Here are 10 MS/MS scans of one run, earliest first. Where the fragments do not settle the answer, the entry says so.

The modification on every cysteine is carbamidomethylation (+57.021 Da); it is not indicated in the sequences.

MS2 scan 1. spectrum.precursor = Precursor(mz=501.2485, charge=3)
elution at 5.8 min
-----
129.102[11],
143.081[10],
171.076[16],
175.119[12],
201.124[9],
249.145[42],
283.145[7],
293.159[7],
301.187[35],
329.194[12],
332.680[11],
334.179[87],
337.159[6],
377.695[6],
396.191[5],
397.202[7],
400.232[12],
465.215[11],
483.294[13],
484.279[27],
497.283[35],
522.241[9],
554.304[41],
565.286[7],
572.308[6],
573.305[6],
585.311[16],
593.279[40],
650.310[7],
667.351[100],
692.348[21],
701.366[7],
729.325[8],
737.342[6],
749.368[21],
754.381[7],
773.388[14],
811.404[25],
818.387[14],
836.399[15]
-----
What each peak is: no assignments
Peptide call: unknown

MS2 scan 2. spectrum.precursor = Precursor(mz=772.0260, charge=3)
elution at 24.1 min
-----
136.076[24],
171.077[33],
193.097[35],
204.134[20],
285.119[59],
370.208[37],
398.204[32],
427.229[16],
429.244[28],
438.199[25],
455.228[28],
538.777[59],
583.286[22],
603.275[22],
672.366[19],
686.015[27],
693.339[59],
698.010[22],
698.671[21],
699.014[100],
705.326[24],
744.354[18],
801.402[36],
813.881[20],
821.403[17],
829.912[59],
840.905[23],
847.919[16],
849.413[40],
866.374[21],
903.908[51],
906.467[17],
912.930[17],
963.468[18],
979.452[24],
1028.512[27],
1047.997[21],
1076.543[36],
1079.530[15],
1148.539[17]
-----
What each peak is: no assignments
Peptide call: no confident match

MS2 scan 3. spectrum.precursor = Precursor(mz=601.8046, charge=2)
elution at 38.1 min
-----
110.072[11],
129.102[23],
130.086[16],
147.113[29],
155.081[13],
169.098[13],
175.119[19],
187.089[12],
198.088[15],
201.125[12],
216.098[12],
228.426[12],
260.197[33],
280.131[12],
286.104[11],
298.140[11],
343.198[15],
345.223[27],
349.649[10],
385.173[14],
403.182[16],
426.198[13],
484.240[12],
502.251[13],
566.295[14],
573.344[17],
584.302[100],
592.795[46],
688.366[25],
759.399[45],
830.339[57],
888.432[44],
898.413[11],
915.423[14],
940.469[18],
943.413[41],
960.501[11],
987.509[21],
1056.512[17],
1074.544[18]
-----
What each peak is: no assignments
Peptide call: unknown

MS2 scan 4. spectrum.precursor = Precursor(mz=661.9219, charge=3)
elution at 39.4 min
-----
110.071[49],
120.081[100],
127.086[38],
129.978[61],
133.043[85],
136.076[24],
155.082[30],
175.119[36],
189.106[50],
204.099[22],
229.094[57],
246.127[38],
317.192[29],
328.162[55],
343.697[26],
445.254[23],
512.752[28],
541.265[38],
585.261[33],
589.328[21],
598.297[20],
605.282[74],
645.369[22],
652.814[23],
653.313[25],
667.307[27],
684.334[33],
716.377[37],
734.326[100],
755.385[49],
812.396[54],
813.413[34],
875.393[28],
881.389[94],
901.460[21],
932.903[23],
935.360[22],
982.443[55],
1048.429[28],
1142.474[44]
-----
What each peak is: no assignments
Peptide call: none found
Part of the spectrum fits: NNVEQVCCTFECQAAR (3+), giving 175.119 is y1, 229.094 is b2, 317.192 is y3, 328.162 is b3, 445.254 is y4, 585.261 is b5, 605.282 is y5, 684.334 is b6, 734.326 is y6, 881.389 is y7, 982.443 is y8, 1142.474 is y9

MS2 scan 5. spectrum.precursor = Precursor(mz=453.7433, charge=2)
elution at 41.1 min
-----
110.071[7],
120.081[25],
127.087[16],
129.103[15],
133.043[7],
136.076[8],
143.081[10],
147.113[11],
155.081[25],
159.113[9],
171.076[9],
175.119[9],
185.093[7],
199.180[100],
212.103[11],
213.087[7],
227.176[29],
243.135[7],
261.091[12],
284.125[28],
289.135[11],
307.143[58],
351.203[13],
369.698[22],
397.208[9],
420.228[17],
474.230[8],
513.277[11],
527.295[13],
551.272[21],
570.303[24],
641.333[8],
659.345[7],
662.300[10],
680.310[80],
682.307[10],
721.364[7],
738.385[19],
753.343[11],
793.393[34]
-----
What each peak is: 129.103 is y1-H2O, 133.043 is imm. C(cam), 147.113 is y1, 199.180 is a2, 227.176 is b2, 243.135 is internal-LE, 261.091 is internal-EM, 289.135 is y2-H2O, 307.143 is y2, 397.208 is y6++, 420.228 is y3, 551.272 is y4, 662.300 is y5-H2O, 680.310 is y5, 793.393 is y6
Peptide call: LLEMICK
Estimated confidence: secure

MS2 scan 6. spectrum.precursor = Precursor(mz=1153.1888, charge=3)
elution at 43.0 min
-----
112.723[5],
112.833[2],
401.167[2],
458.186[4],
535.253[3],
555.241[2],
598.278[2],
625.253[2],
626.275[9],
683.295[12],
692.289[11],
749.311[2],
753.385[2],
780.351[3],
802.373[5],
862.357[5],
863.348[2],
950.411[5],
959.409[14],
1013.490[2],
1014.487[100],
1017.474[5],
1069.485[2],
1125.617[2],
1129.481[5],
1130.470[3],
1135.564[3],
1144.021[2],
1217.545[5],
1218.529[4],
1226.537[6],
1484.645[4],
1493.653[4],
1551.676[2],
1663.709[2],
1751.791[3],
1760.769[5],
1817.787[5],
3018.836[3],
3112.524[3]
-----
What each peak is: no assignments
Peptide call: unassigned

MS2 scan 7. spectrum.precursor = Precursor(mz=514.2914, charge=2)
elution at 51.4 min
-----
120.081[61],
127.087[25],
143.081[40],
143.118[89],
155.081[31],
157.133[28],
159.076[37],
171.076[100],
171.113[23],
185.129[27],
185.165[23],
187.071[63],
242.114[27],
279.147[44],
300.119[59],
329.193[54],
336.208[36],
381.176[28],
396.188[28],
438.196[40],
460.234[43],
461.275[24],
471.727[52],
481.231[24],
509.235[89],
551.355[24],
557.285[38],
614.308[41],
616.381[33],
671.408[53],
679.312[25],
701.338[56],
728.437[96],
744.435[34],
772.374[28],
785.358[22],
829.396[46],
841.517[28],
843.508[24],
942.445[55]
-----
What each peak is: 159.076 is a2, 187.071 is b2, 336.208 is y7++, 461.275 is y5, 671.408 is y7, 728.437 is y8, 841.517 is y9
Peptide call: GELGPLGSLGK
Estimated confidence: favoured

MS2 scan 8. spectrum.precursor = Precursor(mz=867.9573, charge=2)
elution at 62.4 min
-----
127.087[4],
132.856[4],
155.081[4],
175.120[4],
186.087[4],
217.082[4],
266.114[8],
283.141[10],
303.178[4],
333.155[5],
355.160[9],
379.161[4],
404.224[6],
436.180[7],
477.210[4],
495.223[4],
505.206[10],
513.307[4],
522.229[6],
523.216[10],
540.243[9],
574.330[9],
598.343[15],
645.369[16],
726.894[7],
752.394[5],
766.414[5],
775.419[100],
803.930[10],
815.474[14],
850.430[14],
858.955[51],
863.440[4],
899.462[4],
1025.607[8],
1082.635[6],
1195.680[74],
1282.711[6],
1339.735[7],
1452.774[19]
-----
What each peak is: no assignments
Peptide call: no reliable match

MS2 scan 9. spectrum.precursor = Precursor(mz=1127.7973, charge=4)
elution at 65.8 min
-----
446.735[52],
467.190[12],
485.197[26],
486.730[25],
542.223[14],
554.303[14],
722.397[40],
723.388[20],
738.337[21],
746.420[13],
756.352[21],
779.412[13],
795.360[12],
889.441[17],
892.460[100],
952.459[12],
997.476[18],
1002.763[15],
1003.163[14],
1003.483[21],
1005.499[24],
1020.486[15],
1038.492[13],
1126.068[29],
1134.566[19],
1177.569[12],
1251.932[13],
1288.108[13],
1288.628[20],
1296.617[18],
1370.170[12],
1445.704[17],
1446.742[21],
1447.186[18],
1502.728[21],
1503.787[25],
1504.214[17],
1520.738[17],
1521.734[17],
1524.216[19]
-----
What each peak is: no assignments
Peptide call: no peptide assigned

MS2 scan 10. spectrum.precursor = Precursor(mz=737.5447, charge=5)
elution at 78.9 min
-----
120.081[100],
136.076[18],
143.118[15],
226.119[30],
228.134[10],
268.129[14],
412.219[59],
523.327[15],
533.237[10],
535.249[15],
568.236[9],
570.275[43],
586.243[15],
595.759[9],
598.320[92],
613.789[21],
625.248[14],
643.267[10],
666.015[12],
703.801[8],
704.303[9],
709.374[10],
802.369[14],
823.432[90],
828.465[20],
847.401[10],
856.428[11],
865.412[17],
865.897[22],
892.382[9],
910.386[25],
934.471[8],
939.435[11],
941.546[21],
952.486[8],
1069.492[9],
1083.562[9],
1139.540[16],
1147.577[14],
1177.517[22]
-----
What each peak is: no assignments
Peptide call: unassigned

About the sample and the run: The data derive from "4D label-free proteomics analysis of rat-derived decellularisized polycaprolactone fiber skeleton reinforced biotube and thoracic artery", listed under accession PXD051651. Material from Rattus norvegicus was analysed. For digestion, trypsin was used. Instrument: Orbitrap Fusion; fragmentation: HCD.